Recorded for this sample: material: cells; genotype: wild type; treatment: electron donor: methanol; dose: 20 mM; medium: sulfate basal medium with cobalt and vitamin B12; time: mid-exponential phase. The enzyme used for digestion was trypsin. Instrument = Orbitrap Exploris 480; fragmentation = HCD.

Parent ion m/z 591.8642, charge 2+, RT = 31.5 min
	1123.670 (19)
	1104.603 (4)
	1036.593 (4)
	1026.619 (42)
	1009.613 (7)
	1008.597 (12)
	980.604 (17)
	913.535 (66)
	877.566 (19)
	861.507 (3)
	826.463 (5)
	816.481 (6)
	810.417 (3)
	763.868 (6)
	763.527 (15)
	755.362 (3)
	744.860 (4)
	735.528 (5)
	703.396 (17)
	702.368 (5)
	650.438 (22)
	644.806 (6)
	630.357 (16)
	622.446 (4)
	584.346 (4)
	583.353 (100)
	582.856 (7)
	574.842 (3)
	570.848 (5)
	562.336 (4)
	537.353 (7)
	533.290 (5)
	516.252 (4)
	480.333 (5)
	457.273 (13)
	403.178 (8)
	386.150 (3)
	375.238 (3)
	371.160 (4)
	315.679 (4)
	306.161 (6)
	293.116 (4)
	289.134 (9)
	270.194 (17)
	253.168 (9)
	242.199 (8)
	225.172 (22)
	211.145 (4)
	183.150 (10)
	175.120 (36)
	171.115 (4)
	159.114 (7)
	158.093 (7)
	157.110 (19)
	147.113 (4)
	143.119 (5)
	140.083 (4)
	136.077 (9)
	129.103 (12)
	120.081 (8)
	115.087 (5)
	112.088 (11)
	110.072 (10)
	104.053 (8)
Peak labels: 104.053 immonium M, 112.088 immonium R-NH3, 143.119 internal LG-CO, 157.110 y(1)-H2O, 158.093 y(1)-NH3, 171.115 internal LG, 175.120 y(1), 183.150 internal LP-CO, 211.145 internal LP, 242.199 a(2), 253.168 b(2)-NH3, 270.194 b(2), 289.134 y(2)-NH3, 306.161 y(2), 403.178 y(3)-NH3, 457.273 y(8)(2+), 480.333 b(4), 533.290 y(4), 537.353 b(5), 582.856 p-H2O(2+), 583.353 p-NH3(2+), 622.446 a(6), 650.438 b(6), 703.396 y(6), 735.528 a(7), 763.527 b(7), 816.481 y(7), 877.566 b(8), 913.535 y(8), 1026.619 y(9)
What it could be:
#1 RLPLGLLNMR (prob. 0.99)
Mods: none
Chemical formula: C52H95N17O12S
Precursor mass error: +6.1 ppm
Share of listed intensity explained: 68%
Bonds covered: 9 of 9
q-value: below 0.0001